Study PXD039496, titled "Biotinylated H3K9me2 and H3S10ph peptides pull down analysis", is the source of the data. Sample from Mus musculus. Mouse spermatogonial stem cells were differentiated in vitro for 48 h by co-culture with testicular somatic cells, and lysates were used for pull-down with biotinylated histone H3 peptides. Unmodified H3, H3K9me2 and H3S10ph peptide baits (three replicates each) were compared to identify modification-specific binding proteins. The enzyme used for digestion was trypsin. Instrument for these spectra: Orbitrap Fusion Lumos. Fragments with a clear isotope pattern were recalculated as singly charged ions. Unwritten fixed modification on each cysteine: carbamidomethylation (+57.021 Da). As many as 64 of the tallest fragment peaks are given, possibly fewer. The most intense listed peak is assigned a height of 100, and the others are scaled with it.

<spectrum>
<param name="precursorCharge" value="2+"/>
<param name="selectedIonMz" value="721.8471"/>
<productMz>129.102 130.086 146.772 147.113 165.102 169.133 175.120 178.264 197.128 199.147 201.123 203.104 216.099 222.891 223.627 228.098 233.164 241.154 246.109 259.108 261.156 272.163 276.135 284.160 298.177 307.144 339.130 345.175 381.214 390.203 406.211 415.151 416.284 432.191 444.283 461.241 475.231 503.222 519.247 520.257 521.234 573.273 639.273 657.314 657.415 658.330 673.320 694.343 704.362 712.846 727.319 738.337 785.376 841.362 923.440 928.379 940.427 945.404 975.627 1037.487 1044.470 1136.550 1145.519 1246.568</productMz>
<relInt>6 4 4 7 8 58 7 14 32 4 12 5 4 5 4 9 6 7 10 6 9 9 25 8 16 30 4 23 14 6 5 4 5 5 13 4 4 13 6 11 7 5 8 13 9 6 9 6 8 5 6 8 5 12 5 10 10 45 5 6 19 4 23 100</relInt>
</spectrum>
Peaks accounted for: 147.113: y1 +K, 307.144: y2 +C, 406.211: y3 +V, 520.257: y4 +N, 657.314: y5 +H, 785.376: y6 +Q, 945.404: y7 +C, 1044.470: y8 +V, 1145.519: y9 +T, 1246.568: y10 +T, 673.320: y11^2 +V, 197.128: b2 +PV, 298.177: b3 +T, 658.330: b6 +TVC, 923.440: b8 +QH, 1037.487: b9 +N, 519.247: b9^2, 1136.550: b10 +V, 129.102: y1-H2O, 130.086: y1-NH3, 503.222: y4-NH3, 928.379: y7-NH3, 381.214: b4-H2O, 169.133: a2, 712.846: precursor-H2O^2, 201.123: int. VT, 203.104: int. TT
ID: PVTTVCQHNVCK 99%
Modifications: only the fixed ones; Chemical formula: C59H99N19O19S2; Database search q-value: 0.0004; Taxon: Mus musculus; Observed mass: 1441.680 Da; Residues whose order the peaks leave open: none